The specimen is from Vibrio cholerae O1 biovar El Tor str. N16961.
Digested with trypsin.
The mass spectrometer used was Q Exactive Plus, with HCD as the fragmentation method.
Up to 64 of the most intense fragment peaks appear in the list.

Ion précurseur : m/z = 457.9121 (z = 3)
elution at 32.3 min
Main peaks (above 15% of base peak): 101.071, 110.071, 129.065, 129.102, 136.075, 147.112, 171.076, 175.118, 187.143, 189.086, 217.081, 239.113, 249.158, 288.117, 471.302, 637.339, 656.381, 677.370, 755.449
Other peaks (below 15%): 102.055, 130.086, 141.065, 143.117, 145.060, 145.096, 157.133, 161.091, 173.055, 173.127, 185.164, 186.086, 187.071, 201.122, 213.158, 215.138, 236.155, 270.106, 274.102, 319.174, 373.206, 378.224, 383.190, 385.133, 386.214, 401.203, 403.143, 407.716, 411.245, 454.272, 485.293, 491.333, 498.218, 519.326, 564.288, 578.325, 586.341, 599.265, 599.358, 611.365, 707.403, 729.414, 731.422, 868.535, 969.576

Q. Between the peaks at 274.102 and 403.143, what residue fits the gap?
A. The two peaks differ by 129.041; this matches glutamate (E), residue mass 129.043.

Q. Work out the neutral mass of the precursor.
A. The expression (m/z − 1.00728) × 3 evaluates to 1370.714 Da.

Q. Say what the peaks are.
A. y1 at 175.118, y4 at 471.302, y4 2+ at 236.155, y5 at 599.358, y6 at 656.381, y7 at 755.449, y7 2+ at 378.224, y8 at 868.535, y9 at 969.576, y9 2+ at 485.293, y11 2+ at 578.325, b2 at 217.081, b3 at 274.102, b4 at 403.143, y4-NH3 at 454.272, b4-H2O at 385.133, b6-H2O at 599.265, a2 at 189.086, int. DG-CO at 145.060, int. DG at 173.055, int. LV-CO at 185.164, int. GQ at 186.086, int. GE at 187.071, int. TL-CO at 187.143, int. LV at 213.158, int. TL at 215.138, int. GET-H2O at 270.106, int. GET at 288.117, int. GETL at 401.203, imm Q at 101.071, imm E at 102.055

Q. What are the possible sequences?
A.
1) TDGETLVGQPAKR (confidence 0.99)

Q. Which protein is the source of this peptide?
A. Chaperone protein DnaK (dnaK, O34241), residues 43 to 55.

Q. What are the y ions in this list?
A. y1, y4, y5, y6, y7, y8, y9 and y11.

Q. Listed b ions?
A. b2, b3 and b4.

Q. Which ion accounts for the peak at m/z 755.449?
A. You are looking at y7 at m/z 755.449, which corresponds to the last 7 residues (VGQPAKR), charge 1+.